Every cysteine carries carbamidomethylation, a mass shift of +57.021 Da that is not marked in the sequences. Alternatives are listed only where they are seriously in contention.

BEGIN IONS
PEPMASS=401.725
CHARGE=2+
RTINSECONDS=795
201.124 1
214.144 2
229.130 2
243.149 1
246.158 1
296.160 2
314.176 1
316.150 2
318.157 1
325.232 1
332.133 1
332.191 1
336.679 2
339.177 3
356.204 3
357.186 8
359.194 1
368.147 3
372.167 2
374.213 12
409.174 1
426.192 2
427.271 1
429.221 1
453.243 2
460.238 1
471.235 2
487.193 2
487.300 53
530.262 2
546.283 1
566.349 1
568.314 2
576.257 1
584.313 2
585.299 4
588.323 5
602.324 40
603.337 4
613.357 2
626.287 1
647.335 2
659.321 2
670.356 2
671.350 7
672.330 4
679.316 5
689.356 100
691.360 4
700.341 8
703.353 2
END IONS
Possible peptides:
1. LSDIQAR (0.99)
PTMs: none | Elemental formula: C33H59N11O12 | Explained intensity: 76% | Bond coverage: 5 of 6 | Organism: Flavobacterium johnsoniae
What each peak is: 689.356 [y6], 487.300 [y4], 602.324 [y5], 374.213 [y3], 357.186 [y3-NH3], 671.350 [y6-H2O], 672.330 [y6-NH3], 585.299 [y5-NH3], 356.204 [y3-H2O], 316.150 [b3], 229.130 [y2-NH3], 584.313 [y5-H2O], 201.124 [b2], 246.158 [y2]

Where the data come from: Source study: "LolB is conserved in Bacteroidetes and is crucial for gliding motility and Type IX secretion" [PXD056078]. The specimen is from Flavobacterium johnsoniae. Digestion was done with trypsin. Instrument used: timsTOF Pro.